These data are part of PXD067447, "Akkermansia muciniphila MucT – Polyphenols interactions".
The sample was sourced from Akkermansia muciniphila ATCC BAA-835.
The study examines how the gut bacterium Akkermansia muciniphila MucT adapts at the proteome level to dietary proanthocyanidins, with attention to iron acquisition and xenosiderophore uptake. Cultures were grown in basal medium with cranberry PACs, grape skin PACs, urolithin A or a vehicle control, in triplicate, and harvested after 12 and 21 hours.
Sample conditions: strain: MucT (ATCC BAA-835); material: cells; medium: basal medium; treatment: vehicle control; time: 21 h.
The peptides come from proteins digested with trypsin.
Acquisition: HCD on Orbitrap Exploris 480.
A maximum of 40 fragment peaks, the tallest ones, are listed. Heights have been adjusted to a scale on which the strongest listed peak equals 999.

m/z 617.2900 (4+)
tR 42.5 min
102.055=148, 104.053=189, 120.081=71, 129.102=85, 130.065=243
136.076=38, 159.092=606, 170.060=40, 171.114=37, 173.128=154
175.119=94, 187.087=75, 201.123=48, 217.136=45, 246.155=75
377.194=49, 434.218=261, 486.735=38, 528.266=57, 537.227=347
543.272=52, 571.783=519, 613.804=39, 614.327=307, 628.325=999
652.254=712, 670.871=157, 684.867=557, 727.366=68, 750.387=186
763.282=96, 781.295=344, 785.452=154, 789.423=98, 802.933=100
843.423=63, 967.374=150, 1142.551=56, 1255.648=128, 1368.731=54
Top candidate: TVDSFHRELGLIMWEDCGMAR (0.99)
Modifications: none; Share of listed intensity explained: 80%; Bonds covered: 14 of 20; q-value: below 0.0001; Protein: succinate dehydrogenase (Amuc_0985, B2UQS9); Observed mass: 2465.131 Da; Residues the ladder does not order: T1-V2, D3-E8
Peak identities:
102.055	imm. E
104.053	imm. M
120.081	imm. F
159.092	imm. W
171.114	LG internal
173.128	a2
175.119	y1
201.123	b2
246.155	y2
377.194	y3
434.218	y4
486.735	b8^2
528.266	SFHR internal
537.227	y5
543.272	b9^2
571.783	b10^2
628.325	b11^2
652.254	y6
684.867	b12^2
750.387	b13^2
763.282	y7-18
781.295	y7
967.374	y8
1142.551	b10
1255.648	b11
1368.731	b12